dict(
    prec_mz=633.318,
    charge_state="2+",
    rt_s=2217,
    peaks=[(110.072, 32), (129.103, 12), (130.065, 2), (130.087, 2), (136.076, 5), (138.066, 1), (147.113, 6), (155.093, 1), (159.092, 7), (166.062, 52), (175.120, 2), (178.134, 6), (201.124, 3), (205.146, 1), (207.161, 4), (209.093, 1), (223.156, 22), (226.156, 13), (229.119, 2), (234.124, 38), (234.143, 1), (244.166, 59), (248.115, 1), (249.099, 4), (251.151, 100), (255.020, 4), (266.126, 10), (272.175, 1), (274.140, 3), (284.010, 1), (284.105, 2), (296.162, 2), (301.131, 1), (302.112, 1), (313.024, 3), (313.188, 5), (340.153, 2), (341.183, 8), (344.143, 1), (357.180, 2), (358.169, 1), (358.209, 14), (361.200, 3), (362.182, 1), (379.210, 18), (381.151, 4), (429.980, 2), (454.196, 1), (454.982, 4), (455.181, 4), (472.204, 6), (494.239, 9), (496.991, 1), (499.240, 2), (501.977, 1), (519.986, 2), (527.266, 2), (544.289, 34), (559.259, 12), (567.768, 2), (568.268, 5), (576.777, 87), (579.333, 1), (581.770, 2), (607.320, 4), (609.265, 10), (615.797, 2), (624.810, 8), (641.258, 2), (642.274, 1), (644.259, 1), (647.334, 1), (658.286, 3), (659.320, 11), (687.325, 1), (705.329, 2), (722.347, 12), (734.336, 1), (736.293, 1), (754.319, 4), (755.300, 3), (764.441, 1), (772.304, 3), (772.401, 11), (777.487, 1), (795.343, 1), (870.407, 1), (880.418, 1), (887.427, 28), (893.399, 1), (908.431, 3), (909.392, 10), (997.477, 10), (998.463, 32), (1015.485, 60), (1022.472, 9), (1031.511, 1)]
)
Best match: IHQDLDWNPK, probability 99%
Mods: none; Cleavages seen: 9 of 9; Observed mass: 1264.621 Da; Order not shown by the fragments: none
Fragment annotation:
  110.072 imm(H)
  129.103 y1-18
  130.087 y1-17
  147.113 y1
  159.092 imm(W)
  201.124 internal DL-28
  223.156 a2
  226.156 y2-18
  229.119 internal DL
  244.166 y2
  251.151 b2
  266.126 internal HQ
  301.131 internal WN
  302.112 internal DW
  341.183 y3-17
  344.143 internal DLD
  357.180 internal QDL
  358.209 y3
  361.200 b3-18
  362.182 b3-17
  379.210 b3
  381.151 internal HQD
  472.204 internal QDLD
  494.239 b4
  499.240 y8-18^2
  527.266 y4-17
  544.289 y4
  567.768 y9-18^2
  568.268 y9-17^2
  576.777 y9^2
  607.320 b5
  624.810 p-17^2
  659.320 y5
  722.347 b6
  772.401 y6
  870.407 y7-17
  887.427 y7
  908.431 b7
  997.477 y8-18
  998.463 y8-17
  1015.485 y8
  1022.472 b8

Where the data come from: Taxon: Homo sapiens. The peptide ions were fragmented by HCD.